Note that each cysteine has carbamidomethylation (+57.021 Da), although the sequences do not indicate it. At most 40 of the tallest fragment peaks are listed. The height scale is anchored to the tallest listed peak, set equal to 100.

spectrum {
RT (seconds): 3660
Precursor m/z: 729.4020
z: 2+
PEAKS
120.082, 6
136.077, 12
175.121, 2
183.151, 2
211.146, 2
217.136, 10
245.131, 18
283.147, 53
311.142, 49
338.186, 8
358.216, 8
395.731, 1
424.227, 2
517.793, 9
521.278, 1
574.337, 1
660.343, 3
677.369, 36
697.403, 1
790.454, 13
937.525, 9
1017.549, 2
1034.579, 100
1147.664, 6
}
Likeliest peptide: YFIPFLPLEYR (confidence 0.99)
Share of listed intensity explained: 100%
Order not shown by the fragments: Y1-F2, P7-E9
Peak assignments: [(1034.579, "y8"), (283.147, "a2"), (311.142, "b2"), (677.369, "y5"), (245.131, "int(PF)"), (790.454, "y6"), (136.077, "imm. Y"), (217.136, "int(PF-CO)"), (937.525, "y7"), (517.793, "y8²⁺"), (358.216, "int(FIP)"), (338.186, "y2"), (1147.664, "y9"), (120.082, "imm. F"), (660.343, "y5-NH3"), (175.121, "y1"), (1017.549, "y8-NH3"), (211.146, "int(IP)"), (424.227, "b3"), (183.151, "int(IP-CO)"), (574.337, "y9²⁺"), (395.731, "y6²⁺"), (521.278, "b4"), (697.403, "int(PFLPLE)")]

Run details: Sampled organism(s): Homo sapiens. How were the ions fragmented? By HCD.